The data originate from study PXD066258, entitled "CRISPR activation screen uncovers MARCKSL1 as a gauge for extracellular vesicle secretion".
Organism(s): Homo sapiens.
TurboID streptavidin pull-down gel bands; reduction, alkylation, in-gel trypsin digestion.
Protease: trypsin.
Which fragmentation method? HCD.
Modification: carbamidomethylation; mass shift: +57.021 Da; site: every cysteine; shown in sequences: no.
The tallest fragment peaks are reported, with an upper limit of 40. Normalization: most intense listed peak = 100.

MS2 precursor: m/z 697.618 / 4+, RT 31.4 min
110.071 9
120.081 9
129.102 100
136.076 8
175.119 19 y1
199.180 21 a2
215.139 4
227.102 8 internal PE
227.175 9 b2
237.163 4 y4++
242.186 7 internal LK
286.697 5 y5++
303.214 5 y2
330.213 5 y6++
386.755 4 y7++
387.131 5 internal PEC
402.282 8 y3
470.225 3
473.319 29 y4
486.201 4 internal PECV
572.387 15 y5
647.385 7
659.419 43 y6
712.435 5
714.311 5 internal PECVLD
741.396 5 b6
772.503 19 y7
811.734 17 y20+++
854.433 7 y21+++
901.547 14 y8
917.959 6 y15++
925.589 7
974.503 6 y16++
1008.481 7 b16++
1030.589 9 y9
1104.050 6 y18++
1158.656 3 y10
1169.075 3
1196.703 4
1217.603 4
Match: LLKPECVLDKSWCQEELSVAVKR
Probability: 0.99
Runners-up: none close
Molecular formula: C122H203N33O37S2
Monoisotopic mass: 2786.4459 Da
Share of listed intensity explained: 64%
Backbone bonds with an ion: 16 of 22
Protein's organism: Homo sapiens
Precursor neutral mass: 2786.443 Da